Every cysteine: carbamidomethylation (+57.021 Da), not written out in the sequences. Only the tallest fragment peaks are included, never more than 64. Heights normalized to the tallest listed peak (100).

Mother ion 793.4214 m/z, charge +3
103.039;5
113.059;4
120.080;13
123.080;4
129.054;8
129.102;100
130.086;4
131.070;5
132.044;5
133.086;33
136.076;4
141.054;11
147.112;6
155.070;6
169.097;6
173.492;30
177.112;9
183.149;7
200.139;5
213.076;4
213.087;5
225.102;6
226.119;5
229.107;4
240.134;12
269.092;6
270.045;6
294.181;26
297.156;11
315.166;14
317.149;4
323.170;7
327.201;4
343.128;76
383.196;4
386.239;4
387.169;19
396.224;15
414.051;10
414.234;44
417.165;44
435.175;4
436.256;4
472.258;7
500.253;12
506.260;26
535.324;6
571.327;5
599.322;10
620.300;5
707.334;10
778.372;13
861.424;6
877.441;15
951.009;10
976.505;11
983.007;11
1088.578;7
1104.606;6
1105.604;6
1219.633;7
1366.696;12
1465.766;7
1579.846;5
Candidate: DAKVPAAM(+15.99)IVFDKVVASNPDFK
Posterior probability: 0.99
Calculated mass: 2377.2352 Da
Explained intensity: 54%
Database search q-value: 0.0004
Order taken from the database: D1-K3, P5-I9, P19-D20
Peak labels: 147.112 y1+; 294.181 y2+; 506.260 y4+; 620.300 y5+; 707.334 y6+; 778.372 y7+; 877.441 y8+; 976.505 y9+; 1104.606 y10+; 1219.633 y11+; 1366.696 y12+; 1465.766 y13+; 983.007 y18++; 315.166 b3+; 414.234 b4+; 129.102 y1-H2O+; 130.086 y1-NH3+; 951.009 y18-CH4SO++; 297.156 b3-H2O+; 396.224 b4-H2O+; 386.239 a4+; 240.134 internal-PAA; 387.169 internal-PAAM(+15.99); 500.253 internal-PAAM(+15.99)I; 599.322 internal-PAAM(+15.99)IV; 120.080 immonium F; 1105.604 y10+ iso1

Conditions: Cleaved with trypsin. Instrument: Orbitrap Fusion; fragmentation: HCD.